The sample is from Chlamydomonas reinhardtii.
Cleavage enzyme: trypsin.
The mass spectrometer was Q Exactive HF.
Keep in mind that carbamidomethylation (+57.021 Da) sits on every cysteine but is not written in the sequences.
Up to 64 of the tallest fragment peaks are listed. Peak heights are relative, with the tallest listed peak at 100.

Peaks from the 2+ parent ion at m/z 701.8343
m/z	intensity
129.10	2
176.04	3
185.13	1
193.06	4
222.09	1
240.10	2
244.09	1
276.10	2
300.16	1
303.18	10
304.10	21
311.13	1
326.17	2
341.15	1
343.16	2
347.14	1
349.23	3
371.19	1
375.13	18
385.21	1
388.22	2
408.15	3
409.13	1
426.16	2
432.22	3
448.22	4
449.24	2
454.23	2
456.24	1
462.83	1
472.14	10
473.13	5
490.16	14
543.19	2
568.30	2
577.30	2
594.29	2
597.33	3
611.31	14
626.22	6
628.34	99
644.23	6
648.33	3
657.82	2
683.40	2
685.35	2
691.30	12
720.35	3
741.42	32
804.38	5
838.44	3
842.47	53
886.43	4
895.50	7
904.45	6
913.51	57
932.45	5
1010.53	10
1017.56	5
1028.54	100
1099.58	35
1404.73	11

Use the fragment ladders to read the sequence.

Precursor m/z = 701.8343, charge = 2+, neutral mass = 1401.654 Da.

Take water plus a proton (19.018) as the start and read the y series from the C-terminus:
y2 303.18: +284.16 = a gap, perhaps Q + R
y3 432.22: +129.04 = E
y5 628.34: +196.12 = a gap, perhaps P + V
y6 741.42: +113.08 = L/I
y7 842.47: +101.05 = T
y8 913.51: +71.04 = A
y9 1028.54: +115.03 = D
y10 1099.58: +71.04 = A
Mass difference, last y ion to MH+: 303.08 = an unassigned stretch

b ladder (N-terminus first), start = proton (1.007):
b1 176.04: +175.03 = M(+15.99) with the terminal +27.99
b2 304.10: +128.06 = Q
b3 375.13: +71.03 = A
b4 490.16: +115.03 = D

The steps fix [Formyl]-M[Oxidation]QADATL[gap 196.12]E[gap 284.16], where a mass stands for residues that they leave open. Mass does not tell L from I, so L stands for either.

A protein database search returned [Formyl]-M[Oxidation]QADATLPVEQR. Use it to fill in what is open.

PV accounts for the 196.12 gap (calc. 196.121).
QR accounts for the 284.16 gap (calc. 284.160).
The whole peptide comes to 1401.656 Da, against 1401.654 measured.

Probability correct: 0.90
Peaks accounted for: b1 (176.04), b2-CH4SO (240.10), a2 (276.10), y2 (303.18), b2 (304.10), b3-CH4SO (311.13), internal PVE (326.17), a3 (347.14), b3 (375.13), b4-CH4SO (426.16), y3 (432.22), internal PVEQ (454.23), b4-H2O (472.14), b4 (490.16), b5-H2O (543.19), y5-NH3 (611.31), y5 (628.34), b6-H2O (644.23), y6 (741.42), y7 (842.47), y8-H2O (895.50), y8 (913.51), y9-H2O (1010.53), y9 (1028.54), y10 (1099.58)